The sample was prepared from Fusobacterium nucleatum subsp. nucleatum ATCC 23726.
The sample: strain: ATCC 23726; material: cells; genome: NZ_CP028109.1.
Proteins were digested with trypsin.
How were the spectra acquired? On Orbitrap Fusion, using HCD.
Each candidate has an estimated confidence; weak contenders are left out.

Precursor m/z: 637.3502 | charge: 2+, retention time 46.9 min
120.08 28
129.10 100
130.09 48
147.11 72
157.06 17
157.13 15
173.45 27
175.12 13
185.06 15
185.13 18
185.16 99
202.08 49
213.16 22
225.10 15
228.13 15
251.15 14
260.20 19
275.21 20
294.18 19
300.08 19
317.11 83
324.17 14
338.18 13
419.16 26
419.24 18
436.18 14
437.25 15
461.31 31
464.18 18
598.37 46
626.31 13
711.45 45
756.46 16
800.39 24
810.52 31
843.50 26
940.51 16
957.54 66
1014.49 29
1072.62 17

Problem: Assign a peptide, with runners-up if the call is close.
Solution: SNDFVIHSVKK
Est. probability: 99%
Alternatives: none in contention

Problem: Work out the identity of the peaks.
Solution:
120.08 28 imm F
129.10 100 y1-H2O
130.09 48 y1-NH3
147.11 72 y1
157.06 17 unknown
157.13 15 unknown
173.45 27 unknown
175.12 13 unknown
185.06 15 b2-NH3
185.13 18 unknown
185.16 99 int(VI-CO)
202.08 49 b2
213.16 22 int(VI)
225.10 15 int(HS)
228.13 15 unknown
251.15 14 int(IH)
260.20 19 unknown
275.21 20 y2
294.18 19 unknown
300.08 19 b3-NH3
317.11 83 b3
324.17 14 int(HSV)
338.18 13 int(IHS)
419.16 26 unknown
419.24 18 unknown
436.18 14 a4
437.25 15 int(VIHS)
461.31 31 y4
464.18 18 b4
598.37 46 y5
626.31 13 unknown
711.45 45 y6
756.46 16 unknown
800.39 24 unknown
810.52 31 y7
843.50 26 unknown
940.51 16 unknown
957.54 66 unknown
1014.49 29 unknown
1072.62 17 y9

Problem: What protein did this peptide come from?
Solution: Pyridine nucleotide-disulfide oxidoreductase (HMPREF0397_0780, D5RC45), residues 376 to 386.

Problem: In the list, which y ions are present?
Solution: y1, y2, y4, y5, y6, y7 and y9.

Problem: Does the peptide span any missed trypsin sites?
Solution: The sequence shows 1: after K10.

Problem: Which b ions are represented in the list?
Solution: b2, b3 and b4.